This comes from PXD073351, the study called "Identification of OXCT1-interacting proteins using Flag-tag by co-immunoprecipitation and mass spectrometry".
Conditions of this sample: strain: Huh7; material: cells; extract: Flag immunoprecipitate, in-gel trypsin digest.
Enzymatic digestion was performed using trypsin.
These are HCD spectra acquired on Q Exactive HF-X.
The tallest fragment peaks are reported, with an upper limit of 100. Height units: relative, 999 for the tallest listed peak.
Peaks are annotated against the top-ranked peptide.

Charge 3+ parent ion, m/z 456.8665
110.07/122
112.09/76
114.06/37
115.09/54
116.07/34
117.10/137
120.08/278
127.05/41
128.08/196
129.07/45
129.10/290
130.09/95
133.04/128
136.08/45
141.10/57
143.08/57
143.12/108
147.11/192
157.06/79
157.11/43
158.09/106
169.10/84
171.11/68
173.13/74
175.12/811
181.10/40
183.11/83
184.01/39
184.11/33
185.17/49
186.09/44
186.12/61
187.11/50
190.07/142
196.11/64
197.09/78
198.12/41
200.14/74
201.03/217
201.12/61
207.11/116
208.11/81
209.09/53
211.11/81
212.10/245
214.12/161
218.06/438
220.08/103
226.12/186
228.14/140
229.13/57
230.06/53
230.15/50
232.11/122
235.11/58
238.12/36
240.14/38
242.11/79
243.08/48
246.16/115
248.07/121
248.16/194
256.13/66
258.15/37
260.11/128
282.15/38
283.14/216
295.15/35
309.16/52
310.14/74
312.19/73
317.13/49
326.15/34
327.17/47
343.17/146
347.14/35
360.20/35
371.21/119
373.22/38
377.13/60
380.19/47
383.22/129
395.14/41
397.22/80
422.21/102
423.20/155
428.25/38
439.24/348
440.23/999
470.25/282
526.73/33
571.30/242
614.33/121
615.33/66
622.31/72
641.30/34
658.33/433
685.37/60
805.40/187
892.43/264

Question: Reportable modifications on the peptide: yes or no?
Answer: Yes, the peptide carries carbamidomethylation on C2 and carbamidomethylation on C4.

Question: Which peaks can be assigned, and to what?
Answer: 175.12 (y1 +R), 383.22 (y3 +AH), 470.25 (y4 +S), 571.30 (y5 +T), 658.33 (y6 +S), 805.40 (y7 +F), 892.43 (y8 +S), 526.73 (y9++ +C(+57.02)), 218.06 (b2 +GC(+57.02)), 317.13 (b3 +V), 157.11 (y1-H2O), 158.09 (y1-NH3), 295.15 (y2-NH3), 641.30 (y6-NH3), 190.07 (a2), 347.14 (int. VC(+57.02)S), 377.13 (int. C(+57.02)SF-H2O), 395.14 (int. C(+57.02)SF), 110.07 (H immonium), 112.09 (R-NH3 immonium), 120.08 (F immonium), 133.04 (C(cam) immonium)

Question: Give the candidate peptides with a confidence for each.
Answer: GC(+57.02)VC(+57.02)SFSTSAHR (99%)

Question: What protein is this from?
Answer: Succinyl-CoA:3-ketoacid coenzyme A transferase 1, mitochondrial (OXCT1, P55809), residues 27 to 38.

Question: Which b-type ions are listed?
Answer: b2 and b3.

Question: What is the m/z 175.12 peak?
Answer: m/z 175.12 is labelled y1, which refers to the last residue (R), charge 1+.